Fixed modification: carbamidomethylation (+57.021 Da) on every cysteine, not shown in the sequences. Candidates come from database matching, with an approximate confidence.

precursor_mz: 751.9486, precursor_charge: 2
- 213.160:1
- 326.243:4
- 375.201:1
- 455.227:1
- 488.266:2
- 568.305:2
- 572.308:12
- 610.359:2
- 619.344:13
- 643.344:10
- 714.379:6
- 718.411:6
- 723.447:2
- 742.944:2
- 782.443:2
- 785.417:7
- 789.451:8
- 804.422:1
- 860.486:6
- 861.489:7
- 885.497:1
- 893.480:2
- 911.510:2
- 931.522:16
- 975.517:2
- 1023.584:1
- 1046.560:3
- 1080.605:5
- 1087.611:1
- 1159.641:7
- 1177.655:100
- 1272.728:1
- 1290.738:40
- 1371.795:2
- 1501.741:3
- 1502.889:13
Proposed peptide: VLLPGLQK[hydroxyisobutyryl]LHDAL [90%]
Molecular formula: C70H119N17O19; Calculated mass: 1501.8868 Da; Precursor error: -2.8 ppm; Source protein: Fumarate hydratase, mitochondrial (Fh, P97807); Residues: 203-215; Taxon: Mus musculus
Assigned peaks: 455.227 y4, 568.305 y5 +L, 782.443 y6 +K[hydroxyisobutyryl], 1023.584 y8 +LQ, 1080.605 y9 +G, 1177.655 y10 +P, 1290.738 y11 +L, 213.160 b2 +VL, 326.243 b3 +L, 1371.795 b12, 893.480 y7-NH3, 1159.641 y10-H2O, 1272.728 y11-H2O, 742.944 prec-H2O++, 1502.889 prec, 610.359 PGLQK[hydroxyisobutyryl] internal

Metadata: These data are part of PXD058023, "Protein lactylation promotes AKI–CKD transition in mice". Sample: Mus musculus. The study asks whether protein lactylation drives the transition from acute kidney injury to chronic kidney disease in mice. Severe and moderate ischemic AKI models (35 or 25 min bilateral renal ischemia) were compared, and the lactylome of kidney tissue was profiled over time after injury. Experimental condition: material: kidney. Enzyme: trypsin. Measurements were performed with timsTOF Pro as the instrument. Processing: isotope clusters collapsed and converted to charge 1; other peaks left as measured.